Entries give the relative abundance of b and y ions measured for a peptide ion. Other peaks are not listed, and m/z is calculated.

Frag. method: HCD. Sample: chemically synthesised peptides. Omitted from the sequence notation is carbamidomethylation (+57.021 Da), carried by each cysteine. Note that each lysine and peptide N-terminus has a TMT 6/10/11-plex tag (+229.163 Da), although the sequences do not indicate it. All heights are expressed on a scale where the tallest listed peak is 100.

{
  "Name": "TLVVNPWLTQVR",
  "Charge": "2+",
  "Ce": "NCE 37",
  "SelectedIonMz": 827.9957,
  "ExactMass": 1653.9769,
  "mass_to_charge": [175.1190, 274.1874, 331.2179, 402.2459, 444.3019, 450.2585, 503.2936, 543.3704, 616.3777, 642.4388, 756.4817, 802.4570, 853.5345, 899.5098, 1013.5527, 1039.6138, 1112.6211, 1152.6979, 1211.6896, 1253.7455, 1324.7736, 1381.8041],
  "h": [37.0, 7.0, 65.0, 7.0, 86.0, 1.0, 12.0, 95.0, 11.0, 57.0, 100.0, 6.0, 6.0, 65.0, 50.0, 15.0, 60.0, 7.0, 41.0, 4.0, 38.0, 4.0],
  "label": ["y1", "y2", "b1", "y3", "b2", "y7^2+", "y4", "b3", "y5", "b4", "b5", "y6", "b6", "y7", "y8", "b7", "y9", "b8", "y10", "b9", "y11", "b10"]
}

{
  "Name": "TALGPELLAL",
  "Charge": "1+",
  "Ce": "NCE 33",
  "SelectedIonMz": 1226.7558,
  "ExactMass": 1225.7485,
  "mass_to_charge": [203.1390, 331.2179, 402.2550, 515.3391, 572.3605, 655.4025, 669.4133, 712.4240, 798.4559, 825.5081, 896.5452, 911.5400, 1024.6240, 1095.6611],
  "h": [1.0, 30.0, 81.0, 100.0, 71.0, 5.0, 3.0, 2.0, 67.0, 2.0, 1.0, 67.0, 54.0, 29.0],
  "label": ["y2", "b1", "b2", "b3", "b4", "y6", "b5", "y7", "b6", "y8", "y9", "b7", "b8", "b9"]
}

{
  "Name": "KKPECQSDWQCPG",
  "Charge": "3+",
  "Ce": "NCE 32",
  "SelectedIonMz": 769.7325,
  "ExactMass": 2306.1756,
  "mass_to_charge": [173.0921, 333.1227, 472.8466, 585.8943, 587.4281, 665.9097, 729.9389, 773.4550, 830.9684, 924.0081, 944.6860, 988.0374, 1068.0527],
  "h": [98.0, 32.0, 9.0, 9.0, 5.0, 3.0, 8.0, 6.0, 100.0, 29.0, 3.0, 43.0, 7.0],
  "label": ["y2", "y3", "b2^2+", "b4^2+", "b1", "b5^2+", "b6^2+", "b7^2+", "b8^2+", "b9^2+", "b2", "b10^2+", "b11^2+"]
}

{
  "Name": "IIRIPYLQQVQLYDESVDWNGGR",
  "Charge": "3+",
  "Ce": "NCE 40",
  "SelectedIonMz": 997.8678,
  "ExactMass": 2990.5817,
  "mass_to_charge": [175.1190, 289.1619, 306.7234, 343.2543, 403.2048, 456.3383, 493.3234, 549.8655, 589.2841, 612.4395, 613.8948, 677.9241, 704.3110, 727.4583, 791.4875, 803.3795, 848.0296, 890.4115, 985.6396, 987.0747, 1019.4541, 1098.7236, 1134.4811, 1226.7822, 1297.5443, 1354.8408, 1410.6284, 1538.6870],
  "h": [21.0, 6.0, 11.0, 21.0, 11.0, 8.0, 12.0, 13.0, 100.0, 10.0, 46.0, 76.0, 9.0, 30.0, 32.0, 7.0, 5.0, 19.0, 8.0, 5.0, 34.0, 13.0, 23.0, 19.0, 26.0, 8.0, 15.0, 5.0],
  "label": ["y1", "y3", "b3^2+", "b1", "y4", "b2", "b6^2+", "b7^2+", "y5", "b3", "b8^2+", "b9^2+", "y6", "b10^2+", "b11^2+", "y7", "b12^2+", "y8", "b6", "b14^2+", "y9", "b7", "y10", "b8", "y11", "b9", "y12", "y13"]
}

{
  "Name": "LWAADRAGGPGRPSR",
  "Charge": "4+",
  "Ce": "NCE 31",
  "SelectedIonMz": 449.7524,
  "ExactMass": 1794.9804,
  "mass_to_charge": [175.1190, 180.1055, 262.1510, 335.1932, 337.5249, 343.2543, 359.2037, 363.7039, 392.2146, 423.2253, 427.7332, 471.7716, 479.9353, 485.2518, 505.7838, 507.2901, 512.2862, 529.3336, 535.8008, 541.2969, 564.3116, 600.3707, 634.3344, 641.3487, 671.4078, 727.3740, 786.4348],
  "h": [65.5, 14.9, 5.7, 6.9, 100.0, 39.1, 70.1, 5.7, 31.0, 11.5, 51.7, 25.3, 43.7, 18.4, 6.9, 11.5, 4.6, 43.7, 9.2, 16.1, 72.4, 44.8, 9.2, 20.7, 8.0, 10.3, 35.6],
  "label": ["y1", "y3^2+", "y2", "y6^2+", "y10^3+", "b1", "y3", "y7^2+", "y8^2+", "y13^3+", "y9^2+", "b6^2+", "b12^3+", "y14^3+", "y10^2+", "b7^2+", "b13^3+", "b2", "b8^2+", "b14^3+", "b9^2+", "b3", "y13^2+", "b11^2+", "b4", "y14^2+", "b5"]
}

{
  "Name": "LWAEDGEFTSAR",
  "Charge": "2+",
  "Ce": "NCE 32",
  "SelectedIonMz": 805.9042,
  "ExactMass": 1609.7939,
  "mass_to_charge": [175.1190, 246.1561, 333.1881, 343.2543, 434.2358, 529.3336, 581.3042, 600.3707, 710.3468, 729.4133, 767.3682, 844.4402, 882.3952, 901.4617, 1011.4378, 1030.5043, 1082.4749, 1177.5728, 1268.5542, 1278.6204, 1365.6525, 1436.6896],
  "h": [25.0, 4.0, 4.0, 73.0, 3.0, 27.0, 27.0, 17.0, 2.0, 18.0, 100.0, 61.0, 22.0, 8.0, 16.0, 41.0, 38.0, 12.0, 73.0, 7.0, 6.0, 10.0],
  "label": ["y1", "y2", "y3", "b1", "y4", "b2", "y5", "b3", "y6", "b4", "y7", "b5", "y8", "b6", "y9", "b7", "y10", "b8", "y11", "b9", "b10", "b11"]
}

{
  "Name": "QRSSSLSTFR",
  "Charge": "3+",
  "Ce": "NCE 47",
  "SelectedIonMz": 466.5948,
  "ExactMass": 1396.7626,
  "mass_to_charge": [120.0811, 175.1190, 257.6686, 301.1846, 322.1874, 344.7006, 358.2288, 388.2166, 423.2350, 444.7587, 488.2747, 510.2671, 514.3299, 520.7778, 623.3511, 710.3832, 775.4260, 797.4152, 884.4472],
  "h": [100.0, 80.0, 13.0, 2.0, 13.0, 4.0, 27.0, 21.0, 9.0, 8.0, 11.0, 36.0, 2.0, 3.0, 11.0, 8.0, 2.0, 5.0, 7.0],
  "label": ["imm F", "y1", "b2^2+", "b3^2+", "y2", "b4^2+", "b1", "b5^2+", "y3", "b6^2+", "b7^2+", "y4", "b2", "y9^2+", "y5", "y6", "b5", "y7", "y8"]
}

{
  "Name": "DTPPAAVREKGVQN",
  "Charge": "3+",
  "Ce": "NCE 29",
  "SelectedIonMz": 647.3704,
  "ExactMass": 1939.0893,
  "mass_to_charge": [133.0608, 261.1194, 345.1971, 446.2448, 519.3007, 583.8220, 699.4067, 711.3875, 747.9331, 774.4671, 782.4246, 790.9617, 798.4570, 840.4958, 881.4930, 903.5097],
  "h": [19.0, 14.3, 90.5, 57.1, 23.8, 23.8, 14.3, 23.8, 81.0, 9.5, 42.8, 9.5, 100.0, 9.5, 9.5, 14.3],
  "label": ["y1", "y2", "b1", "b2", "b8^2+", "b9^2+", "y11^2+", "b5", "y12^2+", "y5", "b6", "b11^2+", "y13^2+", "b12^2+", "b7", "y6"]
}

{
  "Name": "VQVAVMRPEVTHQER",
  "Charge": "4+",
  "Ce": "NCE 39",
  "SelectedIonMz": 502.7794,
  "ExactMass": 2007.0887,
  "mass_to_charge": [175.1190, 285.1432, 304.1616, 329.2386, 432.2201, 457.2972, 498.2489, 507.3100, 556.3656, 569.2791, 620.3577, 627.4027, 641.8197, 669.8919, 670.3267, 691.3539, 720.4157, 726.4711, 726.8724, 769.3951, 776.4067, 840.4359, 995.4905],
  "h": [46.0, 26.0, 16.0, 45.0, 59.0, 100.0, 11.0, 11.0, 36.0, 35.0, 69.0, 22.0, 25.0, 16.0, 16.0, 49.0, 18.0, 6.0, 60.0, 5.0, 9.0, 8.0, 22.0],
  "label": ["y1", "y4^2+", "y2", "b1", "y3", "b2", "y8^2+", "b7^2+", "b3", "y4", "b9^2+", "b4", "y10^2+", "b10^2+", "y5", "y11^2+", "b11^2+", "b5", "y12^2+", "y6", "y13^2+", "y14^2+", "y8"]
}

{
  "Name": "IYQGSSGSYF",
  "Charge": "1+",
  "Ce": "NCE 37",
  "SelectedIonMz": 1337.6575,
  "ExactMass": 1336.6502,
  "mass_to_charge": [329.1496, 343.2543, 506.3176, 634.3762, 691.3976, 778.4297, 865.4617, 922.4832, 1009.5152, 1172.5785],
  "h": [4.0, 100.0, 71.0, 45.0, 25.0, 21.0, 12.0, 15.0, 11.0, 2.0],
  "label": ["y2", "b1", "b2", "b3", "b4", "b5", "b6", "b7", "b8", "b9"]
}

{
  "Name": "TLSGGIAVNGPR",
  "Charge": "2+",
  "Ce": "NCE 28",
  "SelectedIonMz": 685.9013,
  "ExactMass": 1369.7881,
  "mass_to_charge": [175.1190, 272.1717, 329.1932, 331.2179, 443.2361, 444.3019, 531.3340, 613.3416, 645.3769, 758.4610, 783.4471, 829.4981, 840.4686, 927.5007, 1040.5847, 1042.6094, 1196.6836],
  "h": [30.0, 12.0, 17.0, 100.0, 7.0, 60.0, 32.0, 16.0, 21.0, 24.0, 10.0, 24.0, 19.0, 27.0, 16.0, 28.0, 7.0],
  "label": ["y1", "y2", "y3", "b1", "y4", "b2", "b3", "y6", "b5", "b6", "y8", "b7", "y9", "y10", "y11", "b9", "b11"]
}

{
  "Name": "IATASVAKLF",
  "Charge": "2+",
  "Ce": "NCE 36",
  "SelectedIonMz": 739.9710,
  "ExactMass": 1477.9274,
  "mass_to_charge": [343.2543, 414.2914, 515.3391, 586.3762, 600.8895, 636.4282, 657.4315, 673.4082, 707.4653, 772.4766, 806.5338, 843.5137, 893.5658, 964.6029, 1065.6505, 1136.6876],
  "h": [100.0, 55.0, 32.0, 24.0, 88.0, 20.0, 55.0, 26.0, 29.0, 17.0, 8.0, 17.0, 15.0, 14.0, 17.0, 33.0],
  "label": ["b1", "b2", "b3", "b4", "b8^2+", "y3", "b9^2+", "b5", "y4", "b6", "y5", "b7", "y6", "y7", "y8", "y9"]
}

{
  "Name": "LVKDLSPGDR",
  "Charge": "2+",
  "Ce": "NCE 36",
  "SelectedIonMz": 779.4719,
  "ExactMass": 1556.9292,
  "mass_to_charge": [175.1190, 290.1459, 343.2543, 442.3227, 444.2201, 514.3494, 531.2521, 557.8654, 558.8141, 608.3484, 634.9026, 644.3362, 692.4160, 759.3632, 799.5806, 914.6075, 1027.6915, 1114.7236, 1116.6211, 1215.6895, 1383.8248],
  "h": [80.0, 2.0, 24.0, 11.0, 27.0, 4.0, 9.0, 16.0, 3.0, 8.0, 2.0, 100.0, 38.0, 10.0, 9.0, 93.0, 7.0, 18.0, 12.0, 14.0, 47.0],
  "label": ["y1", "y2", "b1", "b2", "y4", "b5^2+", "y5", "b6^2+", "y8^2+", "y9^2+", "b8^2+", "y6", "b9^2+", "y7", "b3", "b4", "b5", "b6", "y8", "y9", "b9"]
}